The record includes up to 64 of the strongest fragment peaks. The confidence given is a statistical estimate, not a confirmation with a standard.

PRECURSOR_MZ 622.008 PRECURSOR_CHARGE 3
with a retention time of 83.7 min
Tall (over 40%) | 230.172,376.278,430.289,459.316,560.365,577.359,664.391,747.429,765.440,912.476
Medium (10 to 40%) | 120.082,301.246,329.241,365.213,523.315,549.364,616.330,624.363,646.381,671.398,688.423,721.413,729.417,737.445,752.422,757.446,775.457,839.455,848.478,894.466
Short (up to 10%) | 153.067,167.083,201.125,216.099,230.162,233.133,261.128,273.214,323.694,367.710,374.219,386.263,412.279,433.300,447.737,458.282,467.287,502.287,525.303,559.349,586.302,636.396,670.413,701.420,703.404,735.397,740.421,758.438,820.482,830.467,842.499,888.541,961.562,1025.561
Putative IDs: {"(tmt)-VTFSTM(ox)LSQTM(ox)K(tmt)": 0.99}
Mods: a TMT 6/10/11-plex tag on the N-terminus, oxidation on M6, oxidation on M11 and a TMT 6/10/11-plex tag on K12 | Chemical formula: C75[13C]8H140N16[15N]2O25S2 | Calculated monoisotopic mass: 1862.9888 Da | Cleavages seen: 11 of 11 | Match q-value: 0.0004 | From protein: Flagellar hook protein FlgE (Dhaf_4124, B8FTP1) | Observed mass: 1863.002 Da
Interpreted peaks: 747.429: b5-H2O, 765.440: b5, 560.365: y3-CH4SO, 376.278: y1, 230.172: intact tag, 430.289: b2, 459.316: y2-CH4SO, 664.391: b4, 577.359: b3, 912.476: b6, 775.457: y5-CH4SO, 624.363: y3, 848.478: b6-CH4SO, 523.315: y2, 688.423: y4-CH4SO, 329.241: b1, 646.381: b4-H2O, 120.082: imm F, 616.330: parent-NH3^3, 737.445: a5, 301.246: a1, 549.364: a3, 839.455: y5, 752.422: y4, 894.466: b6-H2O, 216.099: internal-SQ, 412.279: b2-H2O, 636.396: a4, 888.541: y6-CH4SO, 233.133: internal-M(ox)L-CO, 559.349: b3-H2O, 961.562: b7-CH4SO, 367.710: y4-H2O^2, 735.397: y4-NH3, 261.128: internal-M(ox)L, 1025.561: b7, 201.125: internal-LS

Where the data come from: The sample originates from Desulfitobacterium hafniense DCB-2. Recorded for this sample: strain: DCB-2; material: cells; extract: OFF-Gel peptide fraction; fraction: 12. Peptides were generated by digestion with trypsin. These are HCD spectra acquired on Orbitrap Fusion Lumos.